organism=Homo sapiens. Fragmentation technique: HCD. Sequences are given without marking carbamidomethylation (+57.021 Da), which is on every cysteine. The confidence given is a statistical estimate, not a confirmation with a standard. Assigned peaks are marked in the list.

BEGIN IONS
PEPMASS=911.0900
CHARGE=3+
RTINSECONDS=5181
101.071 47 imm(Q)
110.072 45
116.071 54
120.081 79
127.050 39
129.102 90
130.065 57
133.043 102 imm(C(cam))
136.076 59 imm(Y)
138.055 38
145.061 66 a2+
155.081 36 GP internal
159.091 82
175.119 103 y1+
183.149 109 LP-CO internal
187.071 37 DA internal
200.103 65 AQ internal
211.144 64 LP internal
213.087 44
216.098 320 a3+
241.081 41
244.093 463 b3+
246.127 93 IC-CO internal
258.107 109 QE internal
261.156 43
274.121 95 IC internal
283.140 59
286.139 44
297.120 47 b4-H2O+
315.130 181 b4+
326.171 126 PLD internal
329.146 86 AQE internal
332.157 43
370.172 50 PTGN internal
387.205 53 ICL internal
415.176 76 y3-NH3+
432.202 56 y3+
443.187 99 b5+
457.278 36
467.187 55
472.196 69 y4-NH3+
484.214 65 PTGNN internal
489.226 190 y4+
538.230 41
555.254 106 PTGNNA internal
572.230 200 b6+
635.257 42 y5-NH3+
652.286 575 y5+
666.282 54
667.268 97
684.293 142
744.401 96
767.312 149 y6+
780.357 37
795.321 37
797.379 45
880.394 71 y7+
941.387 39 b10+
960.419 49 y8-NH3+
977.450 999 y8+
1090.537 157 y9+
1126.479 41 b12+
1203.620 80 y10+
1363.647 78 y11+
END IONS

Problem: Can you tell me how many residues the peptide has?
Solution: Residue count: 25.

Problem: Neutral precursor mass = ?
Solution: M = (m/z − 1.00728) × 3 = 2730.248 Da.

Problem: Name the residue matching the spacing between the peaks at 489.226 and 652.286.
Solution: The gap comes to 163.060. The residue that fits is tyrosine (Y), residue mass 163.063.

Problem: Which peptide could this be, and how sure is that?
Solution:
* GDAAQEPTGNNAEICLLPLDYGPCR (high)